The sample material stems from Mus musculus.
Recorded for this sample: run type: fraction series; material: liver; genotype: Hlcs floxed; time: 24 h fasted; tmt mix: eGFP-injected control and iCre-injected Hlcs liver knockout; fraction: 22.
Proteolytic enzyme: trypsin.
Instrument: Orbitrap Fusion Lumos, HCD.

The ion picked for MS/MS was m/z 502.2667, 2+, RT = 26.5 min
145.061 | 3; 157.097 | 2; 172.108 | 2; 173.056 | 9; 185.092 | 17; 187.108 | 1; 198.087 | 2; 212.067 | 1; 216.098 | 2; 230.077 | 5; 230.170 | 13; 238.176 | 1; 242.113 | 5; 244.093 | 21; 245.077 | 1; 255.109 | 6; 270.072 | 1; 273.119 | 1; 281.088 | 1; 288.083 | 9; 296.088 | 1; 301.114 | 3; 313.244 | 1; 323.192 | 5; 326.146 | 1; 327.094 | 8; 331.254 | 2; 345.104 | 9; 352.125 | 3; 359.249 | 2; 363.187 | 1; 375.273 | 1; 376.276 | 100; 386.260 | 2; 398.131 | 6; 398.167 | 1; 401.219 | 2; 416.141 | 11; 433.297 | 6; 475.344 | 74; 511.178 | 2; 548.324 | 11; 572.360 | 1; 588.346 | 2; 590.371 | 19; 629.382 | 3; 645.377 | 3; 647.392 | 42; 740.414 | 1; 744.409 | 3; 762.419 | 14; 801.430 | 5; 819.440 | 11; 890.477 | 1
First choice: [Acetyl]-AAGDGDVK[TMT6plex] - 0.99
Precursor mass error: +0.4 ppm
Share of listed intensity explained: 81%
Backbone bonds with an ion: 7 of 7
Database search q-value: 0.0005
Measured neutral mass: 1002.519 Da
Fragment ions:
145.061 → internal GD-CO
157.097 → a2+
173.056 → internal GD
185.092 → b2+
230.077 → internal GDG
230.170 → whole tag
242.113 → b3+
244.093 → internal AGD
288.083 → internal DGD
301.114 → internal AGDG
345.104 → internal GDGD
359.249 → y1-NH3+
376.276 → y1+
401.219 → y6-H2O++
475.344 → y2+
511.178 → b6-H2O+
572.360 → y3-H2O+
590.371 → y3+
629.382 → y4-H2O+
647.392 → y4+
744.409 → y5-H2O+
762.419 → y5+
801.430 → y6-H2O+
819.440 → y6+
890.477 → y7+